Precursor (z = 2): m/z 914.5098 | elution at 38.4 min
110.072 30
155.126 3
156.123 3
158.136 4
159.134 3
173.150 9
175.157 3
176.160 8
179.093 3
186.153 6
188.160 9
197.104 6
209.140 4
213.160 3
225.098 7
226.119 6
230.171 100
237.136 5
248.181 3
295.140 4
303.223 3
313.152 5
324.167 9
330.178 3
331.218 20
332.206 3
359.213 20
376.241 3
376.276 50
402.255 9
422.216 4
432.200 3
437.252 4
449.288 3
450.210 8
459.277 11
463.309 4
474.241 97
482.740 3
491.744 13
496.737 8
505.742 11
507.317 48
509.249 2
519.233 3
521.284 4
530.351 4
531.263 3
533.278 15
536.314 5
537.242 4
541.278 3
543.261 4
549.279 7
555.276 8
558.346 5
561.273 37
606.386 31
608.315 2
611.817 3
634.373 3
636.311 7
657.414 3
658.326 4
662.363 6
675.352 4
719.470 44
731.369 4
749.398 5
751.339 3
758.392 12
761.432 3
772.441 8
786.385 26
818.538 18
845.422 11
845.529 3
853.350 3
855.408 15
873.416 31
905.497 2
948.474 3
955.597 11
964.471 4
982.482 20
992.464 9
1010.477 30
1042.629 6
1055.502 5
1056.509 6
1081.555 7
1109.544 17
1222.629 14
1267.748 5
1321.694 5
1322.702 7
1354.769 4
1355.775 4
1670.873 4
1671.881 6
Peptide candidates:
#1 [+229.1629]-EDSPQSHVLVMK[+229.1629]	99%
Mods: a TMT 6/10/11-plex tag on the N-terminus and a TMT 6/10/11-plex tag on K12
Elemental formula: C74[13C]8H136N18[15N]2O24S
Bond coverage: 11 of 11
Identified fragments: 110.072 is imm H; 197.104 is internal SH-CO; 209.140 is internal HV-CO; 213.160 is internal VL; 225.098 is internal SH; 226.119 is internal PQ; 230.171 is intact tag; 237.136 is internal HV; 295.140 is internal SPQ-H2O; 313.152 is internal SPQ; 324.167 is internal SHV; 331.218 is a1+; 359.213 is b1+; 376.276 is y1+; 437.252 is internal SHVL; 449.288 is internal HVLV; 450.210 is internal PQSH; 474.241 is b2+; 496.737 is b7-H2O++; 505.742 is b7++; 507.317 is y2+; 533.278 is a3+; 543.261 is b3-H2O+; 549.279 is internal PQSHV; 555.276 is b8++; 561.273 is b3+; 606.386 is y3+; 611.817 is b9++; 634.373 is y9++; 658.326 is b4+; 662.363 is internal PQSHVL; 719.470 is y4+; 758.392 is a5+; 786.385 is b5+; 818.538 is y5+; 845.422 is a6+; 855.408 is b6-H2O+; 873.416 is b6+; 905.497 is p-H2O++; 955.597 is y6+; 982.482 is a7+; 992.464 is b7-H2O+; 1010.477 is b7+; 1042.629 is y7+; 1081.555 is a8+; 1109.544 is b8+; 1222.629 is b9+; 1267.748 is y9+; 1321.694 is b10+; 1322.702 is b10+ isotope; 1354.769 is y10+; 1355.775 is y10+ isotope

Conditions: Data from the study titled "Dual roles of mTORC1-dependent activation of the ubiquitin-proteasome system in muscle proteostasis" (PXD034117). The specimen is from Mus musculus. Conditions of this sample: material: skeletal muscle. Enzyme: trypsin. Which instrument? Q Exactive HF.